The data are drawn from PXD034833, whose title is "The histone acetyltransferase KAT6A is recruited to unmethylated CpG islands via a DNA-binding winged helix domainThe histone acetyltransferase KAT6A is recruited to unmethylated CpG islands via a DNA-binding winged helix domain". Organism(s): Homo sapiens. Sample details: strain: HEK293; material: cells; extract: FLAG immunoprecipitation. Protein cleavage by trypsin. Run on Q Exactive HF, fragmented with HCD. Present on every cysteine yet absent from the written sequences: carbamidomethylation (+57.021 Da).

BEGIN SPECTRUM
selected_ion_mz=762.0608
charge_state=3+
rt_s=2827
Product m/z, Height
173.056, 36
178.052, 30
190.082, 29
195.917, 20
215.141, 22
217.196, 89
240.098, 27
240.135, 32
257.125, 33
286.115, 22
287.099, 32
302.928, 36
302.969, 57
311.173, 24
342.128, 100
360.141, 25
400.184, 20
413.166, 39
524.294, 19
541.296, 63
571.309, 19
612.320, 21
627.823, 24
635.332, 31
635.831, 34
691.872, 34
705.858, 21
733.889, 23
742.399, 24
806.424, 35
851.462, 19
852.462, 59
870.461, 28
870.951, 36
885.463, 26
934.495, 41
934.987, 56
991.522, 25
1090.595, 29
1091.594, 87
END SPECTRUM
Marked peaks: 173.056 = y2-17 | 190.082 = y2 | 286.115 = y3-18 | 287.099 = y3-17 | 400.184 = y4-17 | 571.309 = b10^2+ | 635.332 = b11^2+ | 635.831 = b11^2+ M+1 | 691.872 = b12^2+ | 733.889 = b13-17^2+ | 742.399 = b13^2+ | 806.424 = b14^2+ | 870.461 = b15^2+ | 885.463 = b8 | 934.495 = b16^2+
Assignment: SRGKVEIDQQQLTQQQLNGN
Confidence: 0.90
Chemical formula: C93H158N32O35
Intensity explained: 30%
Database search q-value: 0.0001
Precursor neutral mass: 2283.161 Da